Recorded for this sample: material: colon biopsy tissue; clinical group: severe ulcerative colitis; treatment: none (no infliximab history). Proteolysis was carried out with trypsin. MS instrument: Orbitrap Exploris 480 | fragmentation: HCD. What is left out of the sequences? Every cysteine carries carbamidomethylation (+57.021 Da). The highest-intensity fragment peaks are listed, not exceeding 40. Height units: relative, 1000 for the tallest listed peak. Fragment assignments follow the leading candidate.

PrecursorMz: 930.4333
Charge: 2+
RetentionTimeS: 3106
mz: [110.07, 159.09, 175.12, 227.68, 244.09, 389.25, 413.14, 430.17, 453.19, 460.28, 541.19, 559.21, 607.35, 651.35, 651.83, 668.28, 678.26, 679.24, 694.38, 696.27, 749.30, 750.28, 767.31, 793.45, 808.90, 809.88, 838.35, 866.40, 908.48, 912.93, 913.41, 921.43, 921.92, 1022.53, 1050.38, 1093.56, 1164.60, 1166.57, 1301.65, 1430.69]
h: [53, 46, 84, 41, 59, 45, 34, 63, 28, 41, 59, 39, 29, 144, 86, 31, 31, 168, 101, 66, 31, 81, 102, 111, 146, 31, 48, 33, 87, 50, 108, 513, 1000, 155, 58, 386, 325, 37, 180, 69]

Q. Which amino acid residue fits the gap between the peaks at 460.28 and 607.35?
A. The spacing of 147.07 matches phenylalanine (F), whose residue mass is 147.07.

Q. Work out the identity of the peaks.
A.
* 175.12 = y1+ +R
* 389.25 = y3+ +TI
* 460.28 = y4+ +A
* 607.35 = y5+ +F
* 694.38 = y6+ +S
* 793.45 = y7+ +V
* 908.48 = y8+ +D
* 1022.53 = y9+ +N
* 1093.56 = y10+ +A
* 1164.60 = y11+ +A
* 1301.65 = y12+ +H
* 1430.69 = y13+ +E
* 808.90 = y14++ +W
* 866.40 = y15++ +D
* 244.09 = b2+ +QD
* 430.17 = b3+ +W
* 559.21 = b4+ +E
* 696.27 = b5+ +H
* 767.31 = b6+ +A
* 838.35 = b7+ +A
* 413.14 = b3-NH3+
* 541.19 = b4-H2O+
* 678.26 = b5-H2O+
* 679.24 = b5-NH3+
* 749.30 = b6-H2O+
* 750.28 = b6-NH3+
* 1050.38 = b9-NH3+
* 921.43 = precursor-H2O++
* 921.92 = precursor-NH3++
* 453.19 = WEH internal
* 110.07 = imm. H
* 159.09 = imm. W

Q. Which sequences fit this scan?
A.
1) QDWEHAANDVSFATIR, probability 99%

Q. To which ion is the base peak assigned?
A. m/z 921.92 is identified as precursor-NH3++, representing the whole peptide after loss of ammonia.

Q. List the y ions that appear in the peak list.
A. y1, y3, y4, y5, y6, y7, y8, y9, y10, y11, y12, y13, y14 and y15.

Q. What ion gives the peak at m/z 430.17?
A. What appears at m/z 430.17 is b3+, namely the first 3 residues (QDW), charge 1+.

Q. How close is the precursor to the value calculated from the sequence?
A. Theoretical m/z 930.4372; mass error -4.2 ppm.